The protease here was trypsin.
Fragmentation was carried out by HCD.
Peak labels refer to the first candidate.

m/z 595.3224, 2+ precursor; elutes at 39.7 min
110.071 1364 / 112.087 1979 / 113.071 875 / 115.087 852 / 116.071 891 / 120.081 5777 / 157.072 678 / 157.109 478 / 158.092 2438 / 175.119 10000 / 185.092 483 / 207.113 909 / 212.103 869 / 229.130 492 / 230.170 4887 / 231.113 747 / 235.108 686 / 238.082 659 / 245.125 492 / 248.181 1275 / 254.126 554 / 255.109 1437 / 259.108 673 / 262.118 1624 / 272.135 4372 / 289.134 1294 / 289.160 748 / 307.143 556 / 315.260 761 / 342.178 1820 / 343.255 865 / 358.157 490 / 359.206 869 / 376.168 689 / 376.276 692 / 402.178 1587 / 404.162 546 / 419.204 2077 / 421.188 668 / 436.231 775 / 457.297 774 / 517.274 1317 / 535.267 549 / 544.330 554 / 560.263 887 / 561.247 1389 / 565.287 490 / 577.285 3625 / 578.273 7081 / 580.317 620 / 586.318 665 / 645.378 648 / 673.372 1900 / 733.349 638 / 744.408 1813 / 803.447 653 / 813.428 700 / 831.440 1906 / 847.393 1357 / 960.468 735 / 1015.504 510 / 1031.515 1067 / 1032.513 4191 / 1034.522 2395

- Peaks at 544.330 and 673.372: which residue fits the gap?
  Gap of 129.042 observed, consistent with residue mass 129.043 for glutamate (E).

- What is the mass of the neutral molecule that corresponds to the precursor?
  1188.630 Da, i.e. (m/z − 1.00728) × 2.

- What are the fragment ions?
    112.087 imm R-NH3
  157.109 y1-H2O
  158.092 y1-NH3
  175.119 y1
  230.170 cleaved tag
  245.125 y2-NH3
  315.260 a1
  342.178 y3-NH3
  343.255 b1
  359.206 y3
  457.297 b2
  517.274 y5
  544.330 b3
  586.318 p-H2O++
  645.378 a4
  673.372 b4
  733.349 y7
  744.408 b5
  803.447 a6
  813.428 b6-H2O
  831.440 b6
  847.393 y8

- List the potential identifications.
  - [TMT6plex]-LNSEASPSR 0.99

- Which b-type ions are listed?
  b1, b2, b3, b4, b5 and b6.

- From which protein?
  Chromatin assembly factor 1 subunit A (CHAF1A, Q13111), residues 136 to 144.

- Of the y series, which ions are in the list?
  y1, y3, y5, y7 and y8.